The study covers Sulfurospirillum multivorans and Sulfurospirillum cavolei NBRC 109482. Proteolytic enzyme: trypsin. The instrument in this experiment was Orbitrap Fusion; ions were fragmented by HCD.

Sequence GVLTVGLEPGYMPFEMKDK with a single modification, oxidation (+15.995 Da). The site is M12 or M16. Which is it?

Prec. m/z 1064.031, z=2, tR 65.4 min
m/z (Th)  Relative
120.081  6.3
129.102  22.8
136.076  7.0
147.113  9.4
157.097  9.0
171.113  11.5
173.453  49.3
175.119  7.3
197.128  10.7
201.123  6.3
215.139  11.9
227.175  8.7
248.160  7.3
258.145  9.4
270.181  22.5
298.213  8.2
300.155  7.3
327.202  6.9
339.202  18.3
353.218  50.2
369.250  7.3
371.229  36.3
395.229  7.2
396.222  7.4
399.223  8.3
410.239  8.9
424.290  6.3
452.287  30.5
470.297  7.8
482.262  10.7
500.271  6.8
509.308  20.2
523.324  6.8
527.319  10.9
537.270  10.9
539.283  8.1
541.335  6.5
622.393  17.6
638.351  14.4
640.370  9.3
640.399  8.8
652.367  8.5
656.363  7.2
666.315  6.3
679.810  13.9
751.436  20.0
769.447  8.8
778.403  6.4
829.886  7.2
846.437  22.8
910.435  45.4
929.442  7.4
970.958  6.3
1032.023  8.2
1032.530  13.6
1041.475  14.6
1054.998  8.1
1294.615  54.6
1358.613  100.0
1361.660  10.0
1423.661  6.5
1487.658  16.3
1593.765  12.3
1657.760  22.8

The site of modification is M16; the peptide is GVLTVGLEPGYMPFEM(ox)KDK. M16 fits y4+ at 537.270, y5+ at 666.315 and y7+ at 910.435; the alternative, M12, fails to.

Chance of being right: 99%
Annotated peaks:
120.08: immonium F
129.10: a2+
136.08: immonium Y
147.11: y1+
157.10: b2+
171.11: GL internal
197.13: LT-H2O internal
201.12: TV internal
215.14: LT internal
258.15: TVG internal
270.18: b3+
300.16: GLE internal
353.22: b4-H2O+
371.23: b4+
399.22: VGLE internal
452.29: b5-H2O+
470.30: b5+
509.31: b6-H2O+
527.32: b6+
537.27: y4+
622.39: b7-H2O+
640.40: b7+
666.32: y5+
679.81: y11++
751.44: b8-H2O+
769.45: b8+
846.44: y7-CH4SO+
910.44: y7+
929.44: y16++
1032.02: precursor-CH4SO++
1032.53: precursor-CH4SO++ isotope
1041.48: y8+
1294.62: y11-CH4SO+
1358.61: y11+
1423.66: y12-CH4SO+
1487.66: y12+
1593.77: y14-CH4SO+
1657.76: y14+